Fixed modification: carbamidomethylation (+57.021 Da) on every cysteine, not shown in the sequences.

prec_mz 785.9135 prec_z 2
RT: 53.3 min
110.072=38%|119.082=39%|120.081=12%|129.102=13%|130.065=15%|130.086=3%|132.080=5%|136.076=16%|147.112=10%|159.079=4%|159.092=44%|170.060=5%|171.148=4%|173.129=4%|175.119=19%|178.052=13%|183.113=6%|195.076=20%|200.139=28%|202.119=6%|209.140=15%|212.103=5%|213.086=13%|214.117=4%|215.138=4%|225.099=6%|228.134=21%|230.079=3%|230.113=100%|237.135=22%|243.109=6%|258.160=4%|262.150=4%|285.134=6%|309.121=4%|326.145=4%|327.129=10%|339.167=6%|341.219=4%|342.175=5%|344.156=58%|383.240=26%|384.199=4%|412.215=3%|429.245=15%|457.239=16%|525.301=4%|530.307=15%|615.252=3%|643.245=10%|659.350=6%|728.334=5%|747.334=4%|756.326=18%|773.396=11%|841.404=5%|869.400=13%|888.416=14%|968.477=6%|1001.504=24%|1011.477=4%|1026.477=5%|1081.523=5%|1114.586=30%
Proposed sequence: TQNILLDNEFHVK, secure, 99%
Modifications: none | Formula: C70H111N19O22 | Calculated mass: 1569.8151 Da | Precursor mass error: -1.7 ppm | Bond coverage: 10 of 12 | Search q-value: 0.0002 | Protein's organism: Mus musculus | Residues the ladder does not order: T1-Q2, H11-V12
Peak identities:
110.072 → H immonium
120.081 → F immonium
129.102 → y1-H2O
130.086 → y1-NH3
147.112 → y1
200.139 → int(NI-CO)
202.119 → a2
209.140 → int(HV-CO)
212.103 → b2-H2O
213.086 → b2-NH3
228.134 → int(NI)
230.079 → int(DN)
230.113 → b2
237.135 → int(HV)
243.109 → int(QN)
285.134 → int(FH)
326.145 → b3-H2O
327.129 → b3-NH3
341.219 → int(NIL)
344.156 → b3
383.240 → y3
429.245 → a4
457.239 → b4
530.307 → y4
659.350 → y5
773.396 → y6
888.416 → y7
1001.504 → y8
1114.586 → y9

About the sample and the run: Material from Mus musculus was analysed. Sample conditions: extract: DDX6 immunoprecipitation. The proteins had been digested by trypsin. Spectra from Q Exactive HF, fragmentation method HCD.